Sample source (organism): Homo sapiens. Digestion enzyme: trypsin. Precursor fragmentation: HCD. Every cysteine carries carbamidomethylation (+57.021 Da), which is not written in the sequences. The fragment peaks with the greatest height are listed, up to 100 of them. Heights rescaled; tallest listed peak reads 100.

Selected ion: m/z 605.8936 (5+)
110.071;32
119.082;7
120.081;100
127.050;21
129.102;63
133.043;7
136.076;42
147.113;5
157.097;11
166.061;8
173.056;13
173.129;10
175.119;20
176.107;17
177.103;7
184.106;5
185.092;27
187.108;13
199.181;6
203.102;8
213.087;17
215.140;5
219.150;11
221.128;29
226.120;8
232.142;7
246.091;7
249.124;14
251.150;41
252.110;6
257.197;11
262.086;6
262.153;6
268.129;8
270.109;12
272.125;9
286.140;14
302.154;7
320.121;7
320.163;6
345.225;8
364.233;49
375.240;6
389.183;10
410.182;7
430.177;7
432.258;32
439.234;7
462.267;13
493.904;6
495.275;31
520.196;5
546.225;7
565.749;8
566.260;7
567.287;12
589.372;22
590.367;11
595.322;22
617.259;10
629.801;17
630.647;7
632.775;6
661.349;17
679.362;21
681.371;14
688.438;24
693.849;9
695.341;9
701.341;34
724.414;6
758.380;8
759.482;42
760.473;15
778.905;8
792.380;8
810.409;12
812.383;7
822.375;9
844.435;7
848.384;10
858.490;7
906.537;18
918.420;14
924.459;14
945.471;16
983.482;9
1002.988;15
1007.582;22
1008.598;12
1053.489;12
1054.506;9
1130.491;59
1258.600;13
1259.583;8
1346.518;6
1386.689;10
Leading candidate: IHIMPSMNPDGFEAVKKPDCYYSIGR - 0.99
Modified residues: only the fixed ones
Formula: C134H205N35O39S3
Calculated monoisotopic mass: 3024.4296 Da
Error: +0.7 ppm
Intensity explained: 55%
Cleavages seen: 19 of 25
From protein: Carboxypeptidase M (CPM, P14384)
Location: 119-144
Protein's organism: Homo sapiens
Ions assigned: imm. H = 110.071 | imm. F = 120.081 | imm. C(cam) = 133.043 | imm. Y = 136.076 | internal PS-CO = 157.097 | internal DG = 173.056 | y1 = 175.119 | internal PS = 185.092 | internal PD = 213.087 | y2 = 232.142 | internal MN = 246.091 | b2 = 251.150 | internal KK = 257.197 | internal PDG = 270.109 | y3 = 345.225 | b3 = 364.233 | internal PSMN = 430.177 | y4 = 432.258 | b4 = 495.275 | internal PDGFE = 546.225 | y9^2+ = 565.749 | y5 = 595.322 | internal PDGFEA = 617.259 | y10^2+ = 629.801 | y16^3+ = 630.647 | b6-H2O = 661.349 | b6 = 679.362 | y11^2+ = 693.849 | y18^3+ = 701.341 | y6 = 758.380 | y13^2+ = 778.905 | b7-H2O = 792.380 | b7 = 810.409 | y7 = 918.420 | b8 = 924.459 | y16^2+ = 945.471 | y17^2+ = 1002.988 | b19^2+ = 1054.506 | y9 = 1130.491 | y10 = 1258.600 | y11 = 1386.689